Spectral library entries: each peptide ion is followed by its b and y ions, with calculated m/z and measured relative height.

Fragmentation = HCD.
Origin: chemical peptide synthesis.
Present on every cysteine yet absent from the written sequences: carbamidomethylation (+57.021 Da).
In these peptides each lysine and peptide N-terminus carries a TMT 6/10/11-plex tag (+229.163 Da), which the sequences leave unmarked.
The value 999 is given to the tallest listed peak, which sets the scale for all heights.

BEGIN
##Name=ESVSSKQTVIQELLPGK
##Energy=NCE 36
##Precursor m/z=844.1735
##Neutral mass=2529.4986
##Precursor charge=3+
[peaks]
265.679 → 23 [y3^2]; 359.213 → 114 [b1]; 376.276 → 238 [y1]; 433.297 → 68 [y2]; 446.245 → 34 [b2]; 530.350 → 999 [y3]; 538.821 → 45 [b6^2]; 545.313 → 34 [b3]; 602.851 → 91 [b7^2]; 632.345 → 23 [b4];
643.434 → 193 [y4]; 653.374 → 295 [b8^2]; 702.909 → 363 [b9^2]; 719.377 → 11 [b5]; 756.518 → 102 [y5]; 759.451 → 295 [b10^2]; 823.480 → 295 [b11^2]; 885.561 → 79 [y6]; 888.001 → 590 [b12^2]; 944.543 → 443 [b13^2];
993.604 → 34 [y14^2]; 1001.085 → 238 [b14^2]; 1013.619 → 91 [y7]; 1076.635 → 23 [b6]; 1086.654 → 45 [y16^2]; 1126.703 → 79 [y8]; 1225.772 → 23 [y9]
END

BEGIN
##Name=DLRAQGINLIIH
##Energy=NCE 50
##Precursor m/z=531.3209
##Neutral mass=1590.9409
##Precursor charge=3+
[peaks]
156.077 → 999 [y1]; 269.161 → 80 [y2]; 307.695 → 50 [b3^2]; 343.213 → 30 [b4^2]; 345.197 → 180 [b1]; 407.243 → 60 [b5^2]; 435.753 → 230 [b6^2]; 458.281 → 60 [b2]; 492.295 → 150 [b7^2]; 549.317 → 669 [b8^2];
605.859 → 20 [b9^2]; 614.382 → 20 [b3]; 685.419 → 20 [b4]; 870.500 → 40 [b6]; 983.584 → 30 [b7]; 1097.626 → 80 [b8]
END

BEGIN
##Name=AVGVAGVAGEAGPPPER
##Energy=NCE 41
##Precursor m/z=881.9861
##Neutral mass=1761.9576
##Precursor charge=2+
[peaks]
175.119 → 420 [y1]; 301.207 → 999 [b1]; 304.162 → 20 [y2]; 400.276 → 370 [b2]; 401.214 → 70 [y3]; 457.297 → 649 [b3]; 498.267 → 110 [y4]; 556.366 → 320 [b4]; 595.320 → 180 [y5]; 627.403 → 230 [b5];
652.341 → 100 [y6]; 684.424 → 579 [b6]; 723.378 → 170 [y7]; 783.493 → 160 [b7]; 852.421 → 10 [y8]; 854.530 → 70 [b8]; 909.442 → 30 [y9]; 911.551 → 40 [b9]; 980.480 → 40 [y10]; 1040.594 → 50 [b10];
1079.548 → 10 [y11]; 1111.631 → 20 [b11]; 1136.569 → 40 [y12]; 1168.652 → 20 [b12]; 1207.607 → 40 [y13]; 1363.696 → 40 [y15]; 1462.765 → 20 [y16]
END

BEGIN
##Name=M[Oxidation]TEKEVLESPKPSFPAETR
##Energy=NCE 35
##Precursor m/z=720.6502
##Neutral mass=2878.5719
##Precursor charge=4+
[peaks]
175.119 → 315 [y1]; 276.167 → 999 [y2]; 287.153 → 22 [y5^2]; 377.206 → 22 [b1]; 405.209 → 22 [y3]; 482.781 → 33 [b4^2]; 547.302 → 109 [b5^2]; 573.299 → 206 [y5]; 596.836 → 130 [b6^2]; 607.296 → 22 [b3];
653.378 → 130 [b7^2]; 659.383 → 261 [b11^3]; 679.885 → 348 [y10^2]; 717.899 → 152 [b8^2]; 723.401 → 380 [y11^2]; 758.435 → 163 [y16^3]; 761.415 → 76 [b9^2]; 769.767 → 130 [b14^3]; 787.922 → 130 [y12^2]; 801.449 → 532 [y17^3];
802.118 → 293 [b15^3]; 807.400 → 76 [y7]; 825.797 → 54 [b16^3]; 835.132 → 152 [y18^3]; 844.464 → 217 [y13^2]; 868.811 → 228 [b17^3]; 893.999 → 109 [y14^2]; 902.494 → 87 [b18^3]; 904.452 → 760 [y8]; 958.520 → 76 [y15^2];
1192.665 → 76 [b6]
END

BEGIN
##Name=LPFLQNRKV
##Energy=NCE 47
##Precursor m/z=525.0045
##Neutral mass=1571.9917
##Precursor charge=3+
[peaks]
118.086 → 10 [y1]; 316.226 → 10 [y3^2]; 343.254 → 999 [b1]; 437.277 → 10 [y5^2]; 440.307 → 120 [b2]; 475.344 → 200 [y2]; 493.819 → 30 [y6^2]; 549.835 → 10 [b7^2]; 567.353 → 40 [y7^2]; 587.375 → 430 [b3];
615.880 → 310 [y8^2]; 700.460 → 70 [b4]; 728.464 → 130 [b8^2]; 745.488 → 20 [y4]; 828.518 → 30 [b5]; 873.547 → 30 [y5]; 986.631 → 20 [y6]; 1133.699 → 30 [y7]; 1230.752 → 40 [y8]
END